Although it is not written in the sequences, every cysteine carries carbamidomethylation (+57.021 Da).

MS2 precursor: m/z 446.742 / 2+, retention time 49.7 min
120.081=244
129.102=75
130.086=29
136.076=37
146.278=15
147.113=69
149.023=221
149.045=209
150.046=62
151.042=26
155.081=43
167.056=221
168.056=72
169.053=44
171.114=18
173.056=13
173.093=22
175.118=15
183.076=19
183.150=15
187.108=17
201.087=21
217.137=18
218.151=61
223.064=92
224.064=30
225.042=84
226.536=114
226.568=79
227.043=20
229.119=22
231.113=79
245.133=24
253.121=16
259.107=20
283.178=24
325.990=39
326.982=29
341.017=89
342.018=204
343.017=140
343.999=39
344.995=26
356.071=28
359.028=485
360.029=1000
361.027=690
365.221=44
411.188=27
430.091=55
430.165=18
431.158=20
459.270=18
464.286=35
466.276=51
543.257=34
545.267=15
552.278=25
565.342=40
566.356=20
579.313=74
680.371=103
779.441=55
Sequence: EALDVFAK - high
Mods: none
Formula: C41H65N9O13
Calculated mass: 891.4702 Da
Intensity explained: 13%
Bond coverage: 6 of 7
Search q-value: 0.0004
Observed mass: 891.469 Da
Stretches of unproven order: E1-A2
Annotation: 147.113: y1+, 218.151: y2+, 365.221: y3+, 464.286: y4+, 579.313: y5+, 201.087: b2+, 129.102: y1-H2O+, 130.086: y1-NH3+, 183.076: b2-H2O+, 411.188: b4-H2O+, 173.093: a2+, 120.081: imm(F)

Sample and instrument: The specimen is from Fomitopsis pinicola. The proteins were cleaved with trypsin. Recorded on Orbitrap Exploris 480.